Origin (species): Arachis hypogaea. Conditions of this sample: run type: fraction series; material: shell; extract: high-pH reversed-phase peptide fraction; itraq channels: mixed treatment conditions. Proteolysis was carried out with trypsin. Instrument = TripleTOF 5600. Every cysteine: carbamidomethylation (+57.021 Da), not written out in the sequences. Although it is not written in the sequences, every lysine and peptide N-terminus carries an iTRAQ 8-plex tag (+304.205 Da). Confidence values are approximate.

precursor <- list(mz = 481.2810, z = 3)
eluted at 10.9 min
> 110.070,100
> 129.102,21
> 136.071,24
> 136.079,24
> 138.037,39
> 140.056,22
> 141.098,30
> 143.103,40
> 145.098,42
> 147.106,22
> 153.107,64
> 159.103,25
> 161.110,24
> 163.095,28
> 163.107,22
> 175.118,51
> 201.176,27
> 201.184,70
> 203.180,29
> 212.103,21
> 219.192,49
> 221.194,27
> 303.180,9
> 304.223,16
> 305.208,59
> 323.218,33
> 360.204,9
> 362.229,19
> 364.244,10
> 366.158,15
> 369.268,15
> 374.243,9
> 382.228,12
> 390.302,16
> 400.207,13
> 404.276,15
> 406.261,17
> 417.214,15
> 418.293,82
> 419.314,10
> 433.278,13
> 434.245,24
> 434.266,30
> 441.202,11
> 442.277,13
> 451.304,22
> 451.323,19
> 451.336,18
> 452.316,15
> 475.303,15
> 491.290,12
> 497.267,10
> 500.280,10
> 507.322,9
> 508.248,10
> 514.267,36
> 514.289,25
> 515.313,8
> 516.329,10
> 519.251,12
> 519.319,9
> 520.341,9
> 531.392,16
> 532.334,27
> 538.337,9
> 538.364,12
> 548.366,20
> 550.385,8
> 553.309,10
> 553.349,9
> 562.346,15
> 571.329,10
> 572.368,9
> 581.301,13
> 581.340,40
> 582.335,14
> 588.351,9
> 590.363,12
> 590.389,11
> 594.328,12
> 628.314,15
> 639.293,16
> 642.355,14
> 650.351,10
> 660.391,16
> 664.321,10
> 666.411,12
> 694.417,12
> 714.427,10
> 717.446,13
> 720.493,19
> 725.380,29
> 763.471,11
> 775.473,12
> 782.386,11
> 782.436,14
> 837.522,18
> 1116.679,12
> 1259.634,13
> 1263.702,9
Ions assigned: 175.118 y1; 303.180 y2; 417.214 y3; 514.267 y4; 628.314 y5; 725.380 y6; 782.386 y7; 418.293 b1; 717.446 b4; 390.302 a1; 305.208 tag ion
Ranked matches:
* LIEGPNPNQR (confidence 0.90)
Formula: C55[13C]7H104N19[15N]O19 | Monoisotopic mass: 1440.7992 Da | Mass error: +15.2 ppm | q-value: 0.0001 | Observed mass: 1440.821 Da